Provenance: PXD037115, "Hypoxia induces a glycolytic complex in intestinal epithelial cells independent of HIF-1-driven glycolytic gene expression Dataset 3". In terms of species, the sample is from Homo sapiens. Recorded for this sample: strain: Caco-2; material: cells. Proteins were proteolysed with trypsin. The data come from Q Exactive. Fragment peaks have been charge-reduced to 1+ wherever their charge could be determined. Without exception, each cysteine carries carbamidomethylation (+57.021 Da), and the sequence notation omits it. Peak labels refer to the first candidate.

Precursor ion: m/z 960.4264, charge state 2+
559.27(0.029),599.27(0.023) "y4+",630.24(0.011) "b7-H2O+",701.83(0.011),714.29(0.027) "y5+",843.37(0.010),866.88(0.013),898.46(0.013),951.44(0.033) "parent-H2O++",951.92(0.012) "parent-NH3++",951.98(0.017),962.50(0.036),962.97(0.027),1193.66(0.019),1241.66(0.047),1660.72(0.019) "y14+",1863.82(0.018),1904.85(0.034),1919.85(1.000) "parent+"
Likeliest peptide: TSASGDEMVSLKDYCTR
Est. probability: 0.60